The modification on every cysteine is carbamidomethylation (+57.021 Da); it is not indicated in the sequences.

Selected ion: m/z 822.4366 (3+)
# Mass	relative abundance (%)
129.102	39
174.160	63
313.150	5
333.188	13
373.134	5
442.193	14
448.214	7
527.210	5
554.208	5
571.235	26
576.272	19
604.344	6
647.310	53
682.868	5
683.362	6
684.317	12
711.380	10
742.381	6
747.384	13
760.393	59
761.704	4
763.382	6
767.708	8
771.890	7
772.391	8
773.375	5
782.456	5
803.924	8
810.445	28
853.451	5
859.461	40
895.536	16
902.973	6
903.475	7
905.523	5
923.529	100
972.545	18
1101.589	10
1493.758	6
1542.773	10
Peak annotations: 333.188 is y3, 448.214 is y4, 576.272 is y5, 647.310 is y6, 760.393 is y7, 859.461 is y8, 972.545 is y9, 1101.589 is y10, 1542.773 is y14, 771.890 is y14²⁺, 711.380 is b7, 810.445 is b8, 923.529 is b9, 682.868 is b13²⁺, 1493.758 is b14, 747.384 is b14²⁺, 803.924 is b15²⁺, 853.451 is b16²⁺, 742.381 is y7-H2O, 763.382 is y14-NH3²⁺, 905.523 is b9-H2O, 895.536 is a9, 313.150 is PTN internal, 373.134 is NEE internal, 442.193 is PTNE internal, 571.235 is PTNEE internal, 684.317 is PTNEEL internal, 772.391 is y14²⁺ 13C
Best candidate: EGTRPAVVIPTNEELVIAQDASR
Confidence: near certain, 99%
Molecular formula: C105H177N31O37
Theoretical neutral mass: 2464.2922 Da
Share of listed intensity explained: 76%
Backbone bonds with an ion: 11 of 22
Measured neutral mass: 2464.288 Da
Order not shown by the fragments: E1-V7, P10-E13, A21-R23

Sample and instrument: Digested with trypsin. The mass spectrometer was Q Exactive HF.